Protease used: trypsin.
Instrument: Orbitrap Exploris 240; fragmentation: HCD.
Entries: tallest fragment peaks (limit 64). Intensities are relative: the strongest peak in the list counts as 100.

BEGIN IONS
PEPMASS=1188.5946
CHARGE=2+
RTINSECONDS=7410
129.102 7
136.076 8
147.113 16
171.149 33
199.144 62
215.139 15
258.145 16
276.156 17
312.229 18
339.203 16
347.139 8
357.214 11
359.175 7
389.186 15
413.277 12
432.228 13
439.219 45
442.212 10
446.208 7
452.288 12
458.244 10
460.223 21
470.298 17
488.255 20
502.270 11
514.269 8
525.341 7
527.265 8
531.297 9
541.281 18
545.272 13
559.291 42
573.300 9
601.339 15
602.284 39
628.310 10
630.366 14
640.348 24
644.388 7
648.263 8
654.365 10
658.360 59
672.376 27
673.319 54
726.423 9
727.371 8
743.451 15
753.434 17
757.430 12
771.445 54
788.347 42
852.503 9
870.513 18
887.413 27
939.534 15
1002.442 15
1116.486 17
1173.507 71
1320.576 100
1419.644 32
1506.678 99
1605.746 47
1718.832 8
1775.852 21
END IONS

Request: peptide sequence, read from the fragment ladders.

The precursor m/z of 1188.5946 at charge 2+ translates to a neutral mass of 2375.175 Da.

Stepping through the y ions from the C-terminus, beginning from water plus a proton (19.018):
y1 147.113: +128.095 = K
y2 276.156: +129.043 = E
y3 439.219: +163.063 = Y
y4 602.284: +163.065 = Y
y5 673.319: +71.035 = A
y6 788.347: +115.028 = D
y7 887.413: +99.066 = V
y8 1002.442: +115.029 = D
y9 1116.486: +114.044 = N
y10 1173.507: +57.021 = G
y11 1320.576: +147.069 = F
y12 1419.644: +99.068 = V
y13 1506.678: +87.034 = S
y14 1605.746: +99.068 = V
y15 1718.832: +113.086 = L/I
y16 1775.852: +57.020 = G
From: last y ion; to: whole peptide (MH+); difference: 600.33 = an unresolved gap

b ions read from the N-terminal end; the starting point is a proton (1.007):
b2 199.144: +198.137 = tentatively V + V
b3 312.229: +113.085 = L/I
b4 413.277: +101.048 = T
b5 470.298: +57.021 = G
b6 601.339: +131.041 = M
b7 658.360: +57.021 = G
b8 771.445: +113.085 = L/I
b9 870.513: +99.068 = V

Combined: <gap 198.137>LTGMGLVSVFGNDVDAYYEK. These steps give only the mass of each gap. I and L are not distinguished.

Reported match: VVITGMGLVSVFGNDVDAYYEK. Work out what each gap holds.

Gap 198.137 -> VV (198.137)
The peptide's calculated mass is 2375.172 Da.

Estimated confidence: 0.99
What each peak is: 147.113 (y1 +K), 276.156 (y2 +E), 439.219 (y3 +Y), 602.284 (y4 +Y), 673.319 (y5 +A), 788.347 (y6 +D), 887.413 (y7 +V), 1002.442 (y8 +D), 1116.486 (y9 +N), 1173.507 (y10 +G), 1320.576 (y11 +F), 1419.644 (y12 +V), 1506.678 (y13 +S), 1605.746 (y14 +V), 1718.832 (y15 +L), 1775.852 (y16 +G), 199.144 (b2 +VV), 312.229 (b3 +I), 413.277 (b4 +T), 470.298 (b5 +G), 601.339 (b6 +M), 658.360 (b7 +G), 771.445 (b8 +L), 870.513 (b9 +V), 129.102 (y1-H2O), 258.145 (y2-H2O), 452.288 (b5-H2O), 640.348 (b7-H2O), 753.434 (b8-H2O), 852.503 (b9-H2O), 939.534 (b10-H2O), 171.149 (a2), 630.366 (a7), 743.451 (a8), 215.139 (internal IT), 347.139 (internal TGMG), 357.214 (internal GLVS), 359.175 (internal GMGL), 136.076 (imm(Y))